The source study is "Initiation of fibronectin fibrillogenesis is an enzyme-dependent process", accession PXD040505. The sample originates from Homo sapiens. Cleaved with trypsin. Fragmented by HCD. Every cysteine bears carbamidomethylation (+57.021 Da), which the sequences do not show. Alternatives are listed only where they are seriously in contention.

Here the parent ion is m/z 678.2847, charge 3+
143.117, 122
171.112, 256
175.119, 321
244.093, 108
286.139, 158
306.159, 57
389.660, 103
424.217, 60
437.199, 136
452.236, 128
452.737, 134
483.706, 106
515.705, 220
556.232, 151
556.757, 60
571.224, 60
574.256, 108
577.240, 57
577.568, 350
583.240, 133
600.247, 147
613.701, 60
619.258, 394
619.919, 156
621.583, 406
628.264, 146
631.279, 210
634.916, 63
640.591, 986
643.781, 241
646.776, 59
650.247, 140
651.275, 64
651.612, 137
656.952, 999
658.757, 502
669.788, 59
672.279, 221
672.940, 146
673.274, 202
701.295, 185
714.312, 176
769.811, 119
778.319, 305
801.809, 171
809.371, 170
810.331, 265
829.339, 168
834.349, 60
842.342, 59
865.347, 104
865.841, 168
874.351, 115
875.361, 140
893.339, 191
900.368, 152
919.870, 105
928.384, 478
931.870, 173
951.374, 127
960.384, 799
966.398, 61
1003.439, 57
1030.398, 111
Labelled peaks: 175.119: y1 +R; 306.159: y2 +M; 437.199: y3 +M; 574.256: y4 +H; 631.279: y5 +G; 778.319: y6 +M[+15.9949]; 389.660: y6^2+; 893.339: y7 +D; 1030.398: y8 +H; 515.705: y8^2+; 643.781: y10^2+ +KQ; 701.295: y11^2+ +D; 810.331: y12^2+ +W[+31.9898]; 874.351: y13^2+ +Q; 583.240: y13^3+; 931.870: y14^2+ +D; 621.583: y14^3+; 960.384: y15^2+ +G; 640.591: y15^3+; 171.112: b2 +IG; 286.139: b3 +D; 1003.439: b8; 628.264: b10^2+ +HD; 714.312: y6-64; 829.339: y7-64; 966.398: y8-64; 483.706: y8-64^2+; 571.224: y9-17^2+; 801.809: y12-17^2+; 865.347: y13-18^2+; 865.841: y13-17^2+; 928.384: y15-64^2+; 951.374: y15-18^2+; 619.258: b10-18^2+; 143.117: a2; 656.952: prec-64^3+; 672.279: prec-18^3+; 244.093: internal-DQ
Match: IGDQW[+31.9898]DKQHDM[+15.9949]GHMMR [90%]
Mods: dioxidation on W5 and oxidation on M11
Precursor error: -1.3 ppm
Explained intensity: 72%
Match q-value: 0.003
Protein match: Fibronectin (FN1, P02751)
Position in protein: 480-495
Observed mass: 2031.832 Da
Stretches of unproven order: K7-Q8